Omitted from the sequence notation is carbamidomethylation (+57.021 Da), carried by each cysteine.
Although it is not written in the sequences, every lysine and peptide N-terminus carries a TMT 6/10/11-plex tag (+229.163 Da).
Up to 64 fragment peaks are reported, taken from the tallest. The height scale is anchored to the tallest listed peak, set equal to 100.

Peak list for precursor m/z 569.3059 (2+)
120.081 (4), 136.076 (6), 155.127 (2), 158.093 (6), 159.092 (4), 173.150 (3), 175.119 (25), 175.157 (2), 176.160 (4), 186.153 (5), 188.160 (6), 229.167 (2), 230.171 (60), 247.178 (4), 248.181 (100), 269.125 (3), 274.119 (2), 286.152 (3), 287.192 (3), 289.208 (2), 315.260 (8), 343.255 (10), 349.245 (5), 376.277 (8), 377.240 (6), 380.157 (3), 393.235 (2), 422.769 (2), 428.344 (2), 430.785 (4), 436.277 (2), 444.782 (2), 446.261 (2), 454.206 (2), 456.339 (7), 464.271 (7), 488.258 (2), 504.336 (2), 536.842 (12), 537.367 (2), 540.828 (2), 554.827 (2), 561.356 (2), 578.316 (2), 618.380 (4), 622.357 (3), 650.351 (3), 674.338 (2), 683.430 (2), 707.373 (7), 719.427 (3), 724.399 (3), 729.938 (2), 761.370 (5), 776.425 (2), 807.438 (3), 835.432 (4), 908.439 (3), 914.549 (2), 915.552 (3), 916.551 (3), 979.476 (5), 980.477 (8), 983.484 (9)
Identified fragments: y1 = 175.12, y4 = 488.26, y5 = 674.34, y6 = 761.37, b1 = 377.24, b2 = 464.27, b3 = 650.35, b4 = 707.37, b5 = 835.43, y1-NH3 = 158.09, y2-NH3 = 286.15, b2-H2O = 446.26, a1 = 349.25, a2 = 436.28, a3 = 622.36, a5 = 807.44, F immonium = 120.08, W immonium = 159.09, tag ion = 230.17
Top candidate: FSWGQQR
ID confidence: secure
Chemical formula: C49[13C]4H77N14[15N]O13
Theoretical neutral mass: 1136.5930 Da
Error: +3.7 ppm
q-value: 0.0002
Source protein: Ubiquitin carboxyl-terminal hydrolase 20 (Usp20, Q8C6M1)
Residues: 333-339

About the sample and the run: Source organism: Mus musculus. The sample: material: spinal cord, Triton X-100 insoluble fraction; extract: 0.5% Triton X-100 insoluble fraction. The digestion used trypsin. Data acquired on Orbitrap Fusion Lumos.